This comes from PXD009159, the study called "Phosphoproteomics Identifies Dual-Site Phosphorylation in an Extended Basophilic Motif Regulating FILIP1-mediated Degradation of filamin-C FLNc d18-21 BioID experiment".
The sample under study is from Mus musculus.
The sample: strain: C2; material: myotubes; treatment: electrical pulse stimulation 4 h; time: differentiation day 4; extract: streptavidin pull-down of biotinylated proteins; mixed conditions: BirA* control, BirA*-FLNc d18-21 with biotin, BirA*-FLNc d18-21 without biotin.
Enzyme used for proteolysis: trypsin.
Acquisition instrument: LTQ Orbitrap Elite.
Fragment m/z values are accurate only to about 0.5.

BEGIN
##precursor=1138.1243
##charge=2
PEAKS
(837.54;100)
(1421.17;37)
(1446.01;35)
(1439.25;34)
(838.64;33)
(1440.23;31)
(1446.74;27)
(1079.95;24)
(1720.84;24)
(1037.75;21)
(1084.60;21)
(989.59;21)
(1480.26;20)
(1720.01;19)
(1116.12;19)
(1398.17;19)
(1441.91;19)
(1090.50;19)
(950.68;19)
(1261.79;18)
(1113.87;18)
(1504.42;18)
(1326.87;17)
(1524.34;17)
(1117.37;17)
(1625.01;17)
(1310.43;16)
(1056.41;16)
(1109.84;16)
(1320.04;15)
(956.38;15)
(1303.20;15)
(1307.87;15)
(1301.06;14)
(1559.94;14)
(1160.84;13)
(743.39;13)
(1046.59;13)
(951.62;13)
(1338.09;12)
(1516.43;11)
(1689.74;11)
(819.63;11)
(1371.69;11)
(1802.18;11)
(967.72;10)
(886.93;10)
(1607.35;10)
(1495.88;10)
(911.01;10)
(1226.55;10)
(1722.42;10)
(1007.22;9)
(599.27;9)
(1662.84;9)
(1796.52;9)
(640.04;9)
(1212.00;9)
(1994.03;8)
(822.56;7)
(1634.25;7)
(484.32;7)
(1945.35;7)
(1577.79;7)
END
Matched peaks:
484.32: y4
837.54: y8
950.68: y9
1720.01: y16
911.01: y17^2
967.72: y18^2
1109.84: b10
819.63: y8-H2O
1261.79: y12-H2O
838.64: y8 isotope
951.62: y9 isotope
1720.84: y16 isotope
Top candidate: ELVITPEVDLSEIPGAQISVR(+10) (90%)
Monoisotopic mass: 2274.2346 Da
Protein match: Titin (Ttn, A2ASS6)
Position in protein: 29345-29365
Protein's organism: Mus musculus
Residues whose order the peaks leave open: E1-V3, P6-L10, S11-E12, P14-Q17, I18-R21